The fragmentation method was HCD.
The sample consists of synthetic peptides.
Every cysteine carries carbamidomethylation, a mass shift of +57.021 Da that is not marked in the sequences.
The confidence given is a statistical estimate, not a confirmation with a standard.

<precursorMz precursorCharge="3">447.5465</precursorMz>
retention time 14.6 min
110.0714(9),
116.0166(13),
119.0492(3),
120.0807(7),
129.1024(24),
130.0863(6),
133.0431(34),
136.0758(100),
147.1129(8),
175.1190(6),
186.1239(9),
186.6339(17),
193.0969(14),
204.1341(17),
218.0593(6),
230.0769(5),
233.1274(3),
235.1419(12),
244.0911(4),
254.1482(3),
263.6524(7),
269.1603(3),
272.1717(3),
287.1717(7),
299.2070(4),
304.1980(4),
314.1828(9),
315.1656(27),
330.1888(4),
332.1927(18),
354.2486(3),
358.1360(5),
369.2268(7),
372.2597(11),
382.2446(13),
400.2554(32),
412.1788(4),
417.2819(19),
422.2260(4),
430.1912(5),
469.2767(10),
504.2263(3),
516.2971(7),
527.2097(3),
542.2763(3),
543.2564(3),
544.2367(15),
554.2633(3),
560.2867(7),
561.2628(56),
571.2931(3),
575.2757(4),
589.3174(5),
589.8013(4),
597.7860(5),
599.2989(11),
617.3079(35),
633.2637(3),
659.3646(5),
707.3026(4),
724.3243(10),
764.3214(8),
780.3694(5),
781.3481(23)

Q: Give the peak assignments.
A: 147.11 y1; 204.13 y2; 332.19 y3; 561.26 y5; 724.32 y6; 781.35 y7; 186.12 b2; 287.17 b3; 400.26 b4; 560.29 b5; 617.31 b6; 780.37 b7; 129.10 y1-18; 130.09 y1-17; 314.18 y3-18; 315.17 y3-17; 430.19 y4-17; 544.24 y5-17; 707.30 y6-17; 764.32 y7-17; 269.16 b3-18; 382.24 b4-18; 542.28 b5-18; 543.26 b5-17; 599.30 b6-18; 372.26 a4; 218.06 internal CG; 230.08 internal ND; 244.09 internal DQ; 358.14 internal NDQ; 133.04 imm. C(cam); 136.08 imm. Y

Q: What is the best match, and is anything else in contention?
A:
#1 KGTICGYNDQGK	confident, 99%